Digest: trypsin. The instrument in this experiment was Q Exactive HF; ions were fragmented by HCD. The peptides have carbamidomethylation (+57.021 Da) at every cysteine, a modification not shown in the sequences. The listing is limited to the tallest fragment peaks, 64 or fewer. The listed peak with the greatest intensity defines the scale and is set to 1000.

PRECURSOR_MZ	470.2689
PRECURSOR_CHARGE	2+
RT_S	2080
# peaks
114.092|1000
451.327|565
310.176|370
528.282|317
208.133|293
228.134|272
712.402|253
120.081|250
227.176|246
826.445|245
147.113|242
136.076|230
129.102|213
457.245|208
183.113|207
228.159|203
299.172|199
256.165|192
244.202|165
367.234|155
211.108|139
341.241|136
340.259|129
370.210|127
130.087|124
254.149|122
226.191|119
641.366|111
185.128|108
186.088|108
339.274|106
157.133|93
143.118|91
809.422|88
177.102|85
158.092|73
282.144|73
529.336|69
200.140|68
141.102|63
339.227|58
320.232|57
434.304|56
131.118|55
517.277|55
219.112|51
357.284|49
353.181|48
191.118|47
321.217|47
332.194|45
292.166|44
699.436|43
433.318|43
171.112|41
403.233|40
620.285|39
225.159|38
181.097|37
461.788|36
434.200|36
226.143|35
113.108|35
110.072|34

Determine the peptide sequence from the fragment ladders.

The precursor is at m/z 470.2689, its charge is 2+, and its neutral mass is 938.523 Da.

y ladder (C-terminus first), start = water + proton (19.018):
y1 147.113: +128.095 = K
y2 310.176: +163.063 = Y
y3 457.245: +147.069 = F
y4 528.282: +71.037 = A
y5 641.366: +113.084 = L/I
y6 712.402: +71.036 = A
y7 826.445: +114.043 = N
End of the y ladder to MH+: 113.09 = L/I

b series | from N-terminus | start H+ (1.007):
b2 228.134: +227.127 = possibly A + R, or L/I + N, or Q + V (order not shown)
b3 299.172: +71.038 = A

The matching sequence is INAIAFYK, which has a calculated mass of 938.523 Da. Note that the steps do not separate L from I.

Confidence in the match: high, 99%
Peak labels: y(1) at 147.113, y(2) at 310.176, y(3) at 457.245, y(4) at 528.282, y(5) at 641.366, y(6) at 712.402, y(7) at 826.445, b(2) at 228.134, b(3) at 299.172, y(1)-H2O at 129.102, y(1)-NH3 at 130.087, y(2)-H2O at 292.166, y(7)-NH3 at 809.422, b(2)-NH3 at 211.108, b(3)-NH3 at 282.144, a(2) at 200.140, internal AIA at 256.165, internal NAIA at 370.210, internal AIAF at 403.233, Imm-F at 120.081, Imm-Y at 136.076